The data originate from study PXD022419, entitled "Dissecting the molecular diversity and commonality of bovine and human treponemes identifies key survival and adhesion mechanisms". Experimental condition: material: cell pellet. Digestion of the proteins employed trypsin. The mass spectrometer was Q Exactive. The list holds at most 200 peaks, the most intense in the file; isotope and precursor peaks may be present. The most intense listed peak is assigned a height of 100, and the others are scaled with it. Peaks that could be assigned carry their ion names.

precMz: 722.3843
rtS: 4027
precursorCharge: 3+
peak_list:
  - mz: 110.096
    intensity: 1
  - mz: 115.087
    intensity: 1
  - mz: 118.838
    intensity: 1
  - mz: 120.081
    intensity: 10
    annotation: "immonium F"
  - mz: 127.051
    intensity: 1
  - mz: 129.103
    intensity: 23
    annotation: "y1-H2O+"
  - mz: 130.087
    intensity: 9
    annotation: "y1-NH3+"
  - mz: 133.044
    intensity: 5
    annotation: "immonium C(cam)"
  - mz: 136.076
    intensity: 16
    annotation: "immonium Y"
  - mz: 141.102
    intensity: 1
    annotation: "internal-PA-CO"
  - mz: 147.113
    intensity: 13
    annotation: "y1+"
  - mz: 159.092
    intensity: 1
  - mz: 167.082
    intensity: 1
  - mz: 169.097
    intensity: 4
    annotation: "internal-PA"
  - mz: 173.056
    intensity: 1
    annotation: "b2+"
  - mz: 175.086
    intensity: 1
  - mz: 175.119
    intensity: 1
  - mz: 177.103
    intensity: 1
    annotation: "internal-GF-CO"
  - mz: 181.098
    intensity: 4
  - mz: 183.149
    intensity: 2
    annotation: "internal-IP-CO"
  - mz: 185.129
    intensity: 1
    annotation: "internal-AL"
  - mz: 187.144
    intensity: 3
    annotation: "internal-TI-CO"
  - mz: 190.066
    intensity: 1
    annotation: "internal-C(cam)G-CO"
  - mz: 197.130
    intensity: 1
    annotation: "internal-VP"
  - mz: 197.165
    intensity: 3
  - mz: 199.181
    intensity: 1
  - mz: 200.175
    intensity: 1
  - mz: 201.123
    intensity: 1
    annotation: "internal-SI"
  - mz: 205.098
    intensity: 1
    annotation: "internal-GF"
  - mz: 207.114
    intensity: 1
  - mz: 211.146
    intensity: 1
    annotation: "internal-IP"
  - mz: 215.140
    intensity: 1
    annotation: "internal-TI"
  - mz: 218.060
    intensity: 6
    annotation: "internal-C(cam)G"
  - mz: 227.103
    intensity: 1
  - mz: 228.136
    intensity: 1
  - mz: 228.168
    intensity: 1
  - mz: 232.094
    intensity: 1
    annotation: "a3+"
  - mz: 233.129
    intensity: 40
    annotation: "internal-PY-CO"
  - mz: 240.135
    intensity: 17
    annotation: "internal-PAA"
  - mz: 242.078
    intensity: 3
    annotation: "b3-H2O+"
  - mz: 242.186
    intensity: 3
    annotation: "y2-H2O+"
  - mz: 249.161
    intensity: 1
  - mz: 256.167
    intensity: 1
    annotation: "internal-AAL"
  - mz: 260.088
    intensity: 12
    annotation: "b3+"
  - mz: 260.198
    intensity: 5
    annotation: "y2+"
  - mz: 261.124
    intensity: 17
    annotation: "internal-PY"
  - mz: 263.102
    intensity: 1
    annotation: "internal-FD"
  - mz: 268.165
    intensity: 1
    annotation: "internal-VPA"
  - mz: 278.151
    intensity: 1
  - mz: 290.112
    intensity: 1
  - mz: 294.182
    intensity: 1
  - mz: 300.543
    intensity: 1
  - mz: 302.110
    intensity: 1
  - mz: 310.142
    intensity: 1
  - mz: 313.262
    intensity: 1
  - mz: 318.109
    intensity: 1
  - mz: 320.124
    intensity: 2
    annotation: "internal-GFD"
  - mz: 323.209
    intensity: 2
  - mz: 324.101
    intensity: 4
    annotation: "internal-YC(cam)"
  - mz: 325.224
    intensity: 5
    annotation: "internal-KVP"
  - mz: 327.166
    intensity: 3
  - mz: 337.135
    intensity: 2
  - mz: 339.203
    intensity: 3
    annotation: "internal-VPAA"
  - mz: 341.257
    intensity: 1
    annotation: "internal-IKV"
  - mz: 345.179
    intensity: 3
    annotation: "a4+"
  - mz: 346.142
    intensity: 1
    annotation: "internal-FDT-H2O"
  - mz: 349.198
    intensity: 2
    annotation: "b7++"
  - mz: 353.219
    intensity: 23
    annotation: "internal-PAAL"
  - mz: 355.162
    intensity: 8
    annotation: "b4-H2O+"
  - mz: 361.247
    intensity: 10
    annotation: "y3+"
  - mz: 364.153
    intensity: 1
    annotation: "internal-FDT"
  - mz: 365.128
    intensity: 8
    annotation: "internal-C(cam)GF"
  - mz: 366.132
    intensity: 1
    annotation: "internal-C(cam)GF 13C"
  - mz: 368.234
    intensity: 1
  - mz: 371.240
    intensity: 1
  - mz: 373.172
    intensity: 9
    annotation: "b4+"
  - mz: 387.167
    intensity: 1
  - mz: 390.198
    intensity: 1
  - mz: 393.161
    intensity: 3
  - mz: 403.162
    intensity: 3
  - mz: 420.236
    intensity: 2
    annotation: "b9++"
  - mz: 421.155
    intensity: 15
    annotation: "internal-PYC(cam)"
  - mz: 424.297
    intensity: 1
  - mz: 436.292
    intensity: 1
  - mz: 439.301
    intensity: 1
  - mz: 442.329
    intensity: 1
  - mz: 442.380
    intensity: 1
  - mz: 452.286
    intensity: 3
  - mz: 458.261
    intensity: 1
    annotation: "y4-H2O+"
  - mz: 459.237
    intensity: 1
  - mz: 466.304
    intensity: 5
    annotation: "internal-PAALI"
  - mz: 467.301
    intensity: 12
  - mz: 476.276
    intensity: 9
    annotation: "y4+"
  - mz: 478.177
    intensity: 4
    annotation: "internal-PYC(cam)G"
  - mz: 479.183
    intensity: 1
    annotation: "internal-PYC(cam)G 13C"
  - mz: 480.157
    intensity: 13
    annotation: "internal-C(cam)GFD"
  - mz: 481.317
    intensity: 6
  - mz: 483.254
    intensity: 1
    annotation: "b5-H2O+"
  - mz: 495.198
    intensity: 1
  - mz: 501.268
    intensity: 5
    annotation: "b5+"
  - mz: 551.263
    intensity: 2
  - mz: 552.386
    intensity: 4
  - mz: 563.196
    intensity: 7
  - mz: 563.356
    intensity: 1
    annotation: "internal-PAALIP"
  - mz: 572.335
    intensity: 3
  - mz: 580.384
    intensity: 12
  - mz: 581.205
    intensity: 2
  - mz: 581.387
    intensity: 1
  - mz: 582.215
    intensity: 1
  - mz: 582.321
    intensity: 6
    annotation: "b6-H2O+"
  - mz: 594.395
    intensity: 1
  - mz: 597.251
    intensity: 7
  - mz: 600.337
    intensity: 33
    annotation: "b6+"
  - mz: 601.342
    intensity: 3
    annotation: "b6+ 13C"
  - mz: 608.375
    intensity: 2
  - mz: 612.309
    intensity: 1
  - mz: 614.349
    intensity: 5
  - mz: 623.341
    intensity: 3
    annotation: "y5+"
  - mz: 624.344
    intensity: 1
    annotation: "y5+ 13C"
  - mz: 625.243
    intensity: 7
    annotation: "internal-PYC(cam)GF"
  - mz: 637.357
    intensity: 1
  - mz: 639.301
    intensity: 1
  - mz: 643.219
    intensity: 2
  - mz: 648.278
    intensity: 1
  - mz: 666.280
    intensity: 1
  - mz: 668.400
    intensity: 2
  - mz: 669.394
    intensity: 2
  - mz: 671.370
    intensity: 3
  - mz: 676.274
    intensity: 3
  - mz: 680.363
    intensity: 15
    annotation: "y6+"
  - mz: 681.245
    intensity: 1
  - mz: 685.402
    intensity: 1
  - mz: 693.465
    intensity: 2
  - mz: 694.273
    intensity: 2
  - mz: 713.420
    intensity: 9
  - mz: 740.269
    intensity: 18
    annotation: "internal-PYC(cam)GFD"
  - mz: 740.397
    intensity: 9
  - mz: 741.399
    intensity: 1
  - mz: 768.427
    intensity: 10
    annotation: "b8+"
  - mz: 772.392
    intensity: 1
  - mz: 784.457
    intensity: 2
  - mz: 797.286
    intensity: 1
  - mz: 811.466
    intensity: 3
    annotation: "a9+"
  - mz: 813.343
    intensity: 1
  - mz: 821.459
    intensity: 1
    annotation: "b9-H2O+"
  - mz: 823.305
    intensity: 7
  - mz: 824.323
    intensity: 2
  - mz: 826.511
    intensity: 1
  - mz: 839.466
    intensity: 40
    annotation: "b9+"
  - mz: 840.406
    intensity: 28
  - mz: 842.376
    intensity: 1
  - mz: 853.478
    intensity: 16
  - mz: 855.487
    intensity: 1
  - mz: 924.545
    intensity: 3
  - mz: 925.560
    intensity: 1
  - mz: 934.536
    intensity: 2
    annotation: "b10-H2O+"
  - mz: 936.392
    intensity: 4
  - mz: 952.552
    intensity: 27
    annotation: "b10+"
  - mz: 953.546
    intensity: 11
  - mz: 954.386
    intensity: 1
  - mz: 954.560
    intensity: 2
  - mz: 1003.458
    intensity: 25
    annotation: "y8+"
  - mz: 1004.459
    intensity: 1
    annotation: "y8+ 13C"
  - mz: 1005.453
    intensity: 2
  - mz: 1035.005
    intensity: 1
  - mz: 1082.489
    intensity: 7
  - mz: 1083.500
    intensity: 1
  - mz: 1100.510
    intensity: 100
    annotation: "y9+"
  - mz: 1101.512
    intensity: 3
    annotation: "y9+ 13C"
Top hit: DGSIKVPAALIPYC(cam)GFDTIK (99%)
Calculated monoisotopic mass: 2164.1238 Da
Matched intensity: 72%
Measured neutral mass: 2164.131 Da
Order not fixed by the main ion series: D1-G2, Y13-C14